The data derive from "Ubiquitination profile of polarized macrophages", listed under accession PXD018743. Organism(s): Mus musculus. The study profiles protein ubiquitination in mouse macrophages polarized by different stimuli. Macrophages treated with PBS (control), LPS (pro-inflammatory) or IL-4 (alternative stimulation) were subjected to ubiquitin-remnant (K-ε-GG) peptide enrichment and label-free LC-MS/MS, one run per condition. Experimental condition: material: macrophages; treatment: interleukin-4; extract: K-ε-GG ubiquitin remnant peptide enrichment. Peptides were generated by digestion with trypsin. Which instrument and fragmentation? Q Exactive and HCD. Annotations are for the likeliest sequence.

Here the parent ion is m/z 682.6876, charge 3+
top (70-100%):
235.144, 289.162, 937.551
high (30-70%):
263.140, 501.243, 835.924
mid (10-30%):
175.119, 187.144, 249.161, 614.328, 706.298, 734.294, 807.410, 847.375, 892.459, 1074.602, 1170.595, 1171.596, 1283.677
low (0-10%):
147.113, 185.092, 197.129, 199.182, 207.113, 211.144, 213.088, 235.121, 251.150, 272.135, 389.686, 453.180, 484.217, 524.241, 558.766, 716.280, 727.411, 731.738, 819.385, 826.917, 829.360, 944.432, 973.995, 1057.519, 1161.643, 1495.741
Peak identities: y(1) at 175.119, y(2) at 289.162, y(4) at 501.243, y(5) at 614.328, y(6) at 727.411, y(8) at 937.551, y(9) at 1074.602, y(10) at 1161.643, y(13)^2+ at 807.410, y(14)^2+ at 835.924, y(15)^2+ at 892.459, y(16)^2+ at 973.995, b(2) at 263.140, y(2)-NH3 at 272.135, y(4)-NH3 at 484.217, y(14)-H2O^2+ at 826.917, a(2) at 235.144, internal PD-CO at 185.092, internal PL at 211.144, internal PD at 213.088, internal HP at 235.121, internal SFW(diox) at 453.180
ID: VYIGSFW(diox)SHPLLIPDNR (very likely, 85%); or another sequence or form (long shot, 15%)
Chemical formula: C96H140N24O26; Calculated monoisotopic mass: 2045.0371 Da; Backbone bonds with an ion: 12 of 16; Precursor neutral mass: 2045.041 Da; Order not shown by the fragments: S5-W7, P10-L11, P14-D15